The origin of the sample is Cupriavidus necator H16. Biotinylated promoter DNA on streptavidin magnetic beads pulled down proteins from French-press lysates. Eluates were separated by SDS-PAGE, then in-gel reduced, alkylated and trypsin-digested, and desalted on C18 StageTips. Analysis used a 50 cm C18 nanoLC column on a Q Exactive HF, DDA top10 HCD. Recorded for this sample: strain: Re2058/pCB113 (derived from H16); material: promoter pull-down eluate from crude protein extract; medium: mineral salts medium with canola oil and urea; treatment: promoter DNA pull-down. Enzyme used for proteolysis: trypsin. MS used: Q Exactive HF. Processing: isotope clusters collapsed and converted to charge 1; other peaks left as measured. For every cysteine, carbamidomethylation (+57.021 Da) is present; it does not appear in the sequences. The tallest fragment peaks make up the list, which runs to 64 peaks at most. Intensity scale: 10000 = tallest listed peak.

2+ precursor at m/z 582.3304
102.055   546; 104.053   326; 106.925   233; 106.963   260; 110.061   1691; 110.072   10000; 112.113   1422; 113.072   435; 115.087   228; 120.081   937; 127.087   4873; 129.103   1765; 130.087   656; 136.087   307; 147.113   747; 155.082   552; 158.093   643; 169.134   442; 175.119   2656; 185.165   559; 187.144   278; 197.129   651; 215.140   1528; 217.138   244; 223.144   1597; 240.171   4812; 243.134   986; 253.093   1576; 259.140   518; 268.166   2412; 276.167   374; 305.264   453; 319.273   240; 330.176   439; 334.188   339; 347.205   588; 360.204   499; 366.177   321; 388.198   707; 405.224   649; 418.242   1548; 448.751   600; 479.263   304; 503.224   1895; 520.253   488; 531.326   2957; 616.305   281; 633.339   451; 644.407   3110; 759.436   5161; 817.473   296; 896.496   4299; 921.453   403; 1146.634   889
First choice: [+26.0157]-QLHDILAATR
Est. probability: 85%
Other candidates: n/a
PTMs: an acetaldehyde adduct on the N-terminus
Calculated mass: 1162.6459 Da
Share of listed intensity explained: 73%
Cleavages seen: 9 of 9
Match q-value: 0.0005
Protein match: Phasin (phaP2, Q7WXD2)
Neutral mass: 1162.646 Da
Identified fragments: 110.07 (imm. H) | 127.09 (a1) | 155.08 (b1) | 158.09 (y1-17) | 175.12 (y1) | 240.17 (a2) | 253.09 (int. HD) | 259.14 (y2-17) | 268.17 (b2) | 276.17 (y2) | 330.18 (y3-17) | 347.21 (y3) | 366.18 (int. LHD) | 388.20 (b3-17) | 405.22 (b3) | 418.24 (y4) | 448.75 (y8^2) | 479.26 (int. LHDI) | 503.22 (b4-17) | 520.25 (b4) | 531.33 (y5) | 616.31 (b5-17) | 633.34 (b5) | 644.41 (y6) | 759.44 (y7) | 896.50 (y8)